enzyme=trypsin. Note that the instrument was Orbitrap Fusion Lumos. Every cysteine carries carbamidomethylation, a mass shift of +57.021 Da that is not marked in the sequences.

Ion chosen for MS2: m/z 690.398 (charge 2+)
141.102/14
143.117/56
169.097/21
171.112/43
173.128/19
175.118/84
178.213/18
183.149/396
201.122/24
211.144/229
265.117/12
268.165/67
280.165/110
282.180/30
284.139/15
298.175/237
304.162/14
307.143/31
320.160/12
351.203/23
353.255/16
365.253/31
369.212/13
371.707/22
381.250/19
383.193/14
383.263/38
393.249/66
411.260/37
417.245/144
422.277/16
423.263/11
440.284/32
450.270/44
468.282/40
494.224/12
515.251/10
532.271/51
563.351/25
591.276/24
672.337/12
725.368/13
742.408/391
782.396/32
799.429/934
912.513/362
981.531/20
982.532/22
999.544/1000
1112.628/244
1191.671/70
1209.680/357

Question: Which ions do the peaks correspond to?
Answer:
internal AP-CO: 141.10
a2: 143.12
internal AP: 169.10
b2: 171.11
internal LS-CO: 173.13
y1: 175.12
internal PL-CO: 183.15
internal LS: 201.12
internal PL: 211.14
b3: 268.17
internal PLS-H2O: 280.17
internal APL: 282.18
internal PLS: 298.18
y2: 304.16
a4: 353.26
internal APLS: 369.21
y6++: 371.71
b4: 381.25
internal GPID: 383.19
internal PLSL: 411.26
y3: 417.25
a5: 440.28
b5-H2O: 450.27
b5: 468.28
y4: 532.27
b6-H2O: 563.35
y6: 742.41
y7-NH3: 782.40
y7: 799.43
y8: 912.51
y9-H2O: 981.53
y9-H2O isotope: 982.53
y9: 999.54
y10: 1112.63
y11-H2O: 1191.67
y11: 1209.68

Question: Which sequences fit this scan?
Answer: VAPLSLGPIDIER [99%]

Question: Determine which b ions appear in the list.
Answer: b2, b3, b4 and b5.

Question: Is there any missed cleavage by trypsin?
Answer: None were missed.

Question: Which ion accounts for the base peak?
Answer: At m/z 999.544: y9, corresponding to the last 9 residues (SLGPIDIER), charge 1+.

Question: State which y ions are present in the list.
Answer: y1, y2, y3, y4, y6, y7, y8, y9, y10 and y11.